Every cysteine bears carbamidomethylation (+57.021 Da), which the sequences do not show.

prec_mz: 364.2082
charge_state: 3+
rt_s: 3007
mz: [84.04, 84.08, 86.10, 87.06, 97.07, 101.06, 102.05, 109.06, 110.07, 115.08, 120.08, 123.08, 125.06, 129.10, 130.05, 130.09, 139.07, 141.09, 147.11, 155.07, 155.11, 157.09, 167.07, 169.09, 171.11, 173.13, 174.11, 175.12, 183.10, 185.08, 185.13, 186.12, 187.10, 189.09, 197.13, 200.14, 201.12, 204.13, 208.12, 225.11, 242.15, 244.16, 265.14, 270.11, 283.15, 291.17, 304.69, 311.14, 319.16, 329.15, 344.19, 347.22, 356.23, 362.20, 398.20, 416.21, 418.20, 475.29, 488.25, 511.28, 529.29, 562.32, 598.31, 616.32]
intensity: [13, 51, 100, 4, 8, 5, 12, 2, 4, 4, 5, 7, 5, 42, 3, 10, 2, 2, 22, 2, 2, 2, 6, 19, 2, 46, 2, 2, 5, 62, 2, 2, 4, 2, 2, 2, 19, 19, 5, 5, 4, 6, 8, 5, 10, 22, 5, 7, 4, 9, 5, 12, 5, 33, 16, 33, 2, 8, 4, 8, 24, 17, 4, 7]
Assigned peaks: 147.11 y1+ +K, 204.13 y2+ +G, 291.17 y3+ +S, 362.20 y4+ +A, 475.29 y5+ +L, 562.32 y6+ +S, 200.14 b2+ +KA, 416.21 b4+ +ES, 529.29 b5+ +I, 616.32 b6+ +S, 129.10 y1-H2O+, 130.09 y1-NH3+, 186.12 y2-H2O+, 344.19 y4-H2O+, 398.20 b4-H2O+, 511.28 b5-H2O+, 598.31 b6-H2O+, 173.13 int(SI-CO), 185.13 int(LA), 201.12 int(SI), 84.04 imm(E-H2O), 84.08 imm(K-NH3), 86.10 imm(L/I), 102.05 imm(E)
Sequence: KAESISLASGK
Conf.: confident, 99%
Elemental formula: C46H83N13O17
Theoretical neutral mass: 1089.6030 Da
Share of listed intensity explained: 67%
Bond coverage: 8 of 10
Source protein: G protein-regulated inducer of neurite outgrowth 1 (GPRIN1, H9FPJ5)
Protein positions: 676-686
Species: Macaca mulatta
Residues the ladder does not order: K1-A2, E3-S4

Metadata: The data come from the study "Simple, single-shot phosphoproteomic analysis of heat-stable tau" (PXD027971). Species listed for the study: Macaca mulatta and Rattus norvegicus. Conditions of this sample: material: dorsolateral prefrontal cortex; time: 19.5 years of age; age group: aged, low tau phosphorylation; extract: heat-stable fraction, total lysate (unenriched). The protease used was trypsin. The experiment used Q Exactive as its mass spectrometer.